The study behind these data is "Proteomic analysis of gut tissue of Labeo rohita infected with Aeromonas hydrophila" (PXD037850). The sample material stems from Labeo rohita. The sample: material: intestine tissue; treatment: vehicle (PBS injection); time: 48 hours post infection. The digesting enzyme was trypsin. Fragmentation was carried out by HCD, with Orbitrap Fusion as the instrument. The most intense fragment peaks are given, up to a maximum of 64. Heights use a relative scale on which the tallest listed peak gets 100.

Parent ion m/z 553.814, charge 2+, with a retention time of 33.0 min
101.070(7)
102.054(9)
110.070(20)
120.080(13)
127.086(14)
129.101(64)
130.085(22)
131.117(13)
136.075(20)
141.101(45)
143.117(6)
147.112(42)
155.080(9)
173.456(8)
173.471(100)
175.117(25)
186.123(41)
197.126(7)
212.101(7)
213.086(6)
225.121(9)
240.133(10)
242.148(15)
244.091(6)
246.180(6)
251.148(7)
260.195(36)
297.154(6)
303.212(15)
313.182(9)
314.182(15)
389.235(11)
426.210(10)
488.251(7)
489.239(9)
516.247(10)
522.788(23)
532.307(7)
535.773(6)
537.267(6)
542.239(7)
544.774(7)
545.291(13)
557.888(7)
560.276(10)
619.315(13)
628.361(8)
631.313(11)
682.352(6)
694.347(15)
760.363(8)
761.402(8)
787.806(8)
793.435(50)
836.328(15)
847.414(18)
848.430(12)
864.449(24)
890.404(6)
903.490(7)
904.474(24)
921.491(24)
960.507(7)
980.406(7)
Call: (cam)-KQGTFVELK
ID confidence: low
Also possible: K(cam)QGTFVELK (very low)
The peaks do not settle the modification site.
Ions assigned for the first candidate: 147.112 y1, 260.195 y2, 389.235 y3, 793.435 y7, 921.491 y8, 186.123 b1, 314.182 b2, 619.315 b5, 847.414 b7, 960.507 b8, 129.101 y1-H2O, 130.085 y1-NH3, 903.490 y8-H2O, 904.474 y8-NH3, 297.154 b2-NH3, 545.291 precursor-NH3^2+, 101.070 imm Q, 102.054 imm E, 120.080 imm F